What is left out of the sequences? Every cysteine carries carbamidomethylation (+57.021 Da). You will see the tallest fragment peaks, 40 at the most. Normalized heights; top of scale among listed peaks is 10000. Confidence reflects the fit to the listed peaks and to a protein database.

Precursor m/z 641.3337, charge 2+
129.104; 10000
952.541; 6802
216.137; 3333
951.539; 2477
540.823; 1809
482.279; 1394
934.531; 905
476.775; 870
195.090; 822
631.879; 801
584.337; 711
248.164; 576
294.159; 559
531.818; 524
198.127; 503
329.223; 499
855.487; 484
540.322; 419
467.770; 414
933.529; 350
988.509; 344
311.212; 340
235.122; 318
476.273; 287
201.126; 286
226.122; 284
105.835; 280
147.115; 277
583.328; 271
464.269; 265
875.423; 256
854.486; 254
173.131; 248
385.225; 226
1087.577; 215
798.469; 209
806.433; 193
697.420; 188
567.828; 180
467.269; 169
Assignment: GHVIGQDEAIDK (good, 90%)
Calculated monoisotopic mass: 1280.6361 Da
Precursor error: +13.1 ppm
Explained intensity: 32%
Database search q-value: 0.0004
Protein match: ATP-dependent Clp protease ATP-binding subunit (CKN69_08040, A0A5F0MEA2)
Location: 437-448
Taxon: Carnobacterium divergens
Precursor neutral mass: 1280.653 Da
Residues whose order the peaks leave open: G1-H2, Q6-D11
Assigned peaks:
129.104; 10000 y1-H2O+
952.541; 6802 ?
216.137; 3333 ?
951.539; 2477 ?
540.823; 1809 ?
482.279; 1394 ?
934.531; 905 ?
476.775; 870 ?
195.090; 822 b2+
631.879; 801 ?
584.337; 711 ?
248.164; 576 ?
294.159; 559 b3+
531.818; 524 ?
198.127; 503 ?
329.223; 499 ?
855.487; 484 ?
540.322; 419 ?
467.770; 414 ?
933.529; 350 ?
988.509; 344 y9+
311.212; 340 ?
235.122; 318 ?
476.273; 287 ?
201.126; 286 ?
226.122; 284 ?
105.835; 280 ?
147.115; 277 y1+
583.328; 271 ?
464.269; 265 b5+
875.423; 256 y8+
854.486; 254 ?
173.131; 248 ?
385.225; 226 ?
1087.577; 215 y10+
798.469; 209 ?
806.433; 193 ?
697.420; 188 ?
567.828; 180 ?
467.269; 169 ?

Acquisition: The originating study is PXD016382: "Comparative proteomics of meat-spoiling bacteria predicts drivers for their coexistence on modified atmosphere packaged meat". Sample conditions: material: bacterial cells; medium: meat simulation medium; time: exponential growth phase. Protease used: trypsin. Fragmentation by HCD; spectra measured on Q Exactive HF-X.